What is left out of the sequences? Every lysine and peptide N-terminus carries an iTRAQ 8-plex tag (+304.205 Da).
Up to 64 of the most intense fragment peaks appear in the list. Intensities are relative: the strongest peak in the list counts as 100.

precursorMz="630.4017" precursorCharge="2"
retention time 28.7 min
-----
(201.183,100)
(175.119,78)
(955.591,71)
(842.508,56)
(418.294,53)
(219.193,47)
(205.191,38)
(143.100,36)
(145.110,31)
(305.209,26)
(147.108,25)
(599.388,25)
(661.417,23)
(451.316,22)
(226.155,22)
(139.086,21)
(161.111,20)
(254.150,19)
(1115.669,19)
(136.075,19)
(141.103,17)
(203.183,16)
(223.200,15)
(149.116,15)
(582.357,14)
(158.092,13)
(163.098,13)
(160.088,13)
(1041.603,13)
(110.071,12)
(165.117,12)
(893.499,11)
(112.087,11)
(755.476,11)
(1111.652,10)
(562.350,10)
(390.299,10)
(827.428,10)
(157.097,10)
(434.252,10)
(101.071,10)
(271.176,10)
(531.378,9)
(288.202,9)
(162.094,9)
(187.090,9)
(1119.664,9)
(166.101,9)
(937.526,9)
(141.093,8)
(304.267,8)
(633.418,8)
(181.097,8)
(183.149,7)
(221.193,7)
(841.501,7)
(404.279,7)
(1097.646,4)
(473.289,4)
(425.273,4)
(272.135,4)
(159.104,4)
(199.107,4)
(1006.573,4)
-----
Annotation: [(175.119, "y1 +R"), (288.202, "y2 +L"), (599.388, "y5 +PTL"), (755.476, "y7 +GV"), (842.508, "y8 +S"), (418.294, "b1 +L"), (562.350, "b3 +SG"), (661.417, "b4 +V"), (158.092, "y1-NH3"), (271.176, "y2-NH3"), (582.357, "y5-NH3"), (841.501, "b6-H2O"), (390.299, "a1"), (633.418, "a4"), (254.150, "int GVP"), (425.273, "int PTLL"), (112.087, "imm R-NH3")]
First choice: LSGVPTLLR 99%
Modifications: only the fixed ones
Monoisotopic mass: 1258.7916 Da
Bond coverage: 6 of 8
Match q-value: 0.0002
Source protein: Thioredoxin domain-containing protein 17 (A0A3Q1GXJ2)
Position in protein: 90-98

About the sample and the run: Derived from Acanthochromis polyacanthus. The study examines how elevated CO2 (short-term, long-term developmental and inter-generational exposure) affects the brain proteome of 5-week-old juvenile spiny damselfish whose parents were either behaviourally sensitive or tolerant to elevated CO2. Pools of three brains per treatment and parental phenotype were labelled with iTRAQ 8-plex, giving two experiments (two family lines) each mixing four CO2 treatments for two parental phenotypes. Experimental condition: material: whole brain; time: juvenile, 5 weeks old; extract: protein, tryptic peptides, SCX fractionated; mixed channels: control and elevated CO2 (short-term, long-term, inter-generational) for sensitive and tolerant parental phenotypes. Protease: trypsin. Run on Q Exactive HF.